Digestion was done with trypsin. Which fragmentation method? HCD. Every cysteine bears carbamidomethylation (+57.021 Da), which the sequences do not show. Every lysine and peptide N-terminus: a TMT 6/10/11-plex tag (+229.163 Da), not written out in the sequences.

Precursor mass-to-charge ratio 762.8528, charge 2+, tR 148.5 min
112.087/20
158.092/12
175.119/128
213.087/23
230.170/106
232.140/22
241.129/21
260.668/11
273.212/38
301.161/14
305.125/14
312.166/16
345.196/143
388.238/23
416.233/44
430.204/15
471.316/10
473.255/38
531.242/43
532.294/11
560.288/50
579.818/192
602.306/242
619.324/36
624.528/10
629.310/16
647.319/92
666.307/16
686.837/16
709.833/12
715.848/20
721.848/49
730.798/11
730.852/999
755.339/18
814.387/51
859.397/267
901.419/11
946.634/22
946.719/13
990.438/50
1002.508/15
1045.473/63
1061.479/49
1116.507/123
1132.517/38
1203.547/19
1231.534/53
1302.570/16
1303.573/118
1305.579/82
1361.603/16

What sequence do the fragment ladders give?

The precursor appears at m/z 762.8528 with charge 2+; its neutral mass is 1523.691 Da.

Series: b; read from: N-terminus; start: a proton (1.007):
b1 345.196: +344.189 = D with the terminal +229.16
b2 416.233: +71.037 = A
b3 473.255: +57.022 = G
b4 560.288: +87.033 = S
b5 647.319: +87.031 = S
b7 859.397: +212.078 = a gap that may be D + P (this step gives no order)
b8 990.438: +131.041 = M
b9 1061.479: +71.041 = A
b10 1132.517: +71.038 = A
b11 1203.547: +71.030 = A
From the final b ion to the full peptide (MH+, water subtracted): 303.14 = a gap that may be M(+15.99) + R (this step gives no order)

Reading, N- to C-terminus: DAGSS[212.078]MAAA[303.14] (unresolved stretches are given as masses).

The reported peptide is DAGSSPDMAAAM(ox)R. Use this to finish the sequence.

The gap of 212.078 is PD, calculated 212.080.
The gap of 303.14 is M(ox)R, calculated 303.137.
Peptide mass: 1523.691 Da (calculated).

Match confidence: confident
Fragment ions:
y1	175.119
y6	666.307
b1	345.196
b2	416.233
b3	473.255
b4	560.288
b5	647.319
b7	859.397
b8	990.438
b9	1061.479
b10	1132.517
b11	1203.547
y1-NH3	158.092
y2-NH3	305.125
y6-CH4SO	602.306
y8-CH4SO	814.387
y9-CH4SO	901.419
y11-CH4SO	1045.473
y12-CH4SO	1116.507
b5-H2O	629.310
a2	388.238
a4	532.294
a5	619.324
parent-CH4SO^2	730.852
imm(R-NH3)	112.087
intact tag	230.170